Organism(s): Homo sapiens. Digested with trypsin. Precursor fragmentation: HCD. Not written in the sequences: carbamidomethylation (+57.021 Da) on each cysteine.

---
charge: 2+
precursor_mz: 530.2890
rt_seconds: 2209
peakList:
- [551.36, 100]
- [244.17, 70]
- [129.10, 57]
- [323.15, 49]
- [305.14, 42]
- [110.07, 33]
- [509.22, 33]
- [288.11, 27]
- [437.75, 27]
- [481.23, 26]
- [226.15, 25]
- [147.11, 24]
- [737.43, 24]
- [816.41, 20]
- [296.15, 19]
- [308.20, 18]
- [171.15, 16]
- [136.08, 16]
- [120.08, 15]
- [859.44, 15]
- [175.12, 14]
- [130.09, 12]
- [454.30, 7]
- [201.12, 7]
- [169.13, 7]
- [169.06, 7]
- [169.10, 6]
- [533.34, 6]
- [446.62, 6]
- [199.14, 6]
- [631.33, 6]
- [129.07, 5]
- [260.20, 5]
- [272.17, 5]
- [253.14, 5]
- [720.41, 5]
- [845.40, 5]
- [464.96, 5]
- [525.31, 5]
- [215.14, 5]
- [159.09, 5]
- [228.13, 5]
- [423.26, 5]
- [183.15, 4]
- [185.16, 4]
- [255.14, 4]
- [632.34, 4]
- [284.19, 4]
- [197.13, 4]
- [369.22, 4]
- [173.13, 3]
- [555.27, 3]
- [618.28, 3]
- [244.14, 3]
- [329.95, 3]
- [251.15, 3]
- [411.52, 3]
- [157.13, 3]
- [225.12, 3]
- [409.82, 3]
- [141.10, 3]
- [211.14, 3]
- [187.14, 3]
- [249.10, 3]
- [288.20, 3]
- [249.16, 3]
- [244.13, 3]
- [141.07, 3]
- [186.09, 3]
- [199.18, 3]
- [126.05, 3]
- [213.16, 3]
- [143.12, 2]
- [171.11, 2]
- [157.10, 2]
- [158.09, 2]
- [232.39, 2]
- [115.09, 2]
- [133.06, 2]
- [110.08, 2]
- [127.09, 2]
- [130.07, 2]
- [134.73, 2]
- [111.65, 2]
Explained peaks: 147.11 y1 +K; 244.17 y2 +P; 454.30 y4 +PL; 551.36 y5 +P; 737.43 y6 +W; 437.75 y7++ +H; 186.09 b2 +GQ; 323.15 b3 +H; 509.22 b4 +W; 816.41 b7 +PPL; 129.10 y1-H2O; 130.09 y1-NH3; 226.15 y2-H2O; 720.41 y6-NH3; 169.06 b2-NH3; 305.14 b3-H2O; 158.09 a2; 481.23 a4; 183.15 int PL-CO; 211.14 int PL; 308.20 int PPL; 110.07 imm H; 159.09 imm W
Best hit: GQHWPPLPK
Match confidence: 0.99
Mods: none
Elemental formula: C51H74N14O11
Calculated mass: 1058.5661 Da
Precursor mass error: -2.5 ppm
From protein: Histone-lysine N-methyltransferase SETD1B (SETD1B, Q9UPS6)
Location: 831-839
Organism: Homo sapiens
Measured neutral mass: 1058.563 Da